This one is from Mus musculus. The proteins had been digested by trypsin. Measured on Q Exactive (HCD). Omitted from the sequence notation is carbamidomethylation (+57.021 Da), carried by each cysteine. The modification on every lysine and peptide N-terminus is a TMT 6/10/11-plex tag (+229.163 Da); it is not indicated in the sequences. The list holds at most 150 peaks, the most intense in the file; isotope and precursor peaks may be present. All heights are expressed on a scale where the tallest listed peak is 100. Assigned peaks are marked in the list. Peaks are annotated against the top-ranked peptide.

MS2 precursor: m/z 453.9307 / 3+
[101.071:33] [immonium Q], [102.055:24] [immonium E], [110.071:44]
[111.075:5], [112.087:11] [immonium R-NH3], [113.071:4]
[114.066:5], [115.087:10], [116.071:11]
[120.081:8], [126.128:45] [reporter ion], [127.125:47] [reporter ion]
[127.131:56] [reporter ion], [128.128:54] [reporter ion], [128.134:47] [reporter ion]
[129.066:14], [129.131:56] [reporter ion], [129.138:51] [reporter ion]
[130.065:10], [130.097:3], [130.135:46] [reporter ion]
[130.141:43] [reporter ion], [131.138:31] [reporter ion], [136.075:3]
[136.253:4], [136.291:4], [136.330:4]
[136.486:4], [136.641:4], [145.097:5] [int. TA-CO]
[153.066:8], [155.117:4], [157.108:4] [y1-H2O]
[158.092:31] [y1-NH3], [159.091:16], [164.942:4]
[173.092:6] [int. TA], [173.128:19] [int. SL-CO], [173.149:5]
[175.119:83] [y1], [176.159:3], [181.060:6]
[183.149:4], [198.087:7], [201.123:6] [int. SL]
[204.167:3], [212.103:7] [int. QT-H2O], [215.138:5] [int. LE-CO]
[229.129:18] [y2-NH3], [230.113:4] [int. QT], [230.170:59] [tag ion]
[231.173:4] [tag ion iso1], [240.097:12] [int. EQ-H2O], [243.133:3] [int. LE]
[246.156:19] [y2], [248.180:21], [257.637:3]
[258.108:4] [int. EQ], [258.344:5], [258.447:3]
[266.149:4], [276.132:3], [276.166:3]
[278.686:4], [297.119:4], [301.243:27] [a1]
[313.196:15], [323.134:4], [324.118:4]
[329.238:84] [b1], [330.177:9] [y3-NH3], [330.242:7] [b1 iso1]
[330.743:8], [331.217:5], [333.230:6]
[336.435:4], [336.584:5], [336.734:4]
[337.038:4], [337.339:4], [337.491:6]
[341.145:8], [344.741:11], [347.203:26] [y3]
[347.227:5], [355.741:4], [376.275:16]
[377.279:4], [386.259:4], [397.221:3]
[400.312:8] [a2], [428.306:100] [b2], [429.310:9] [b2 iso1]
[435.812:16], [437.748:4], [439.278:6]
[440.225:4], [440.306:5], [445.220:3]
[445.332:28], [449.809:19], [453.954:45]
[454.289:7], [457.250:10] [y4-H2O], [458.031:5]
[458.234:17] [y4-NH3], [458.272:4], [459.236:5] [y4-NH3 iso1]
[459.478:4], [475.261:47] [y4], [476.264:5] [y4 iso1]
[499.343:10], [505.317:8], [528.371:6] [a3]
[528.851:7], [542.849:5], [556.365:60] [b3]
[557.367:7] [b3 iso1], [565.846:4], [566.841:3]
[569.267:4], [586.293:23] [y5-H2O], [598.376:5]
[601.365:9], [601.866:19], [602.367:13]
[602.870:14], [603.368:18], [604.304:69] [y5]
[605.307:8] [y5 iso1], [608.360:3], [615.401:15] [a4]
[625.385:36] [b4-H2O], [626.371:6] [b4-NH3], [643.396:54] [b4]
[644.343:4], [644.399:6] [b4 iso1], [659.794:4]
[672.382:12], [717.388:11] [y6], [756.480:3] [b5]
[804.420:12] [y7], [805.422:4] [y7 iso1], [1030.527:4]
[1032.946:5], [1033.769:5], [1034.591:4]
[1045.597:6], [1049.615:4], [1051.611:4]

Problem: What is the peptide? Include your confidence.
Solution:
1. VVQSLEQTAR (prob. 0.99)

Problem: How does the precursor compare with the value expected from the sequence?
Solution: That is an error of -1.3 ppm, since the calculated m/z is 453.9313.

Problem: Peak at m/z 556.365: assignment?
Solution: m/z 556.365 is b3: the first 3 residues (VVQ), charge 1+.

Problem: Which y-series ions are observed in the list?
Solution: y1, y2, y3, y4, y5, y6 and y7.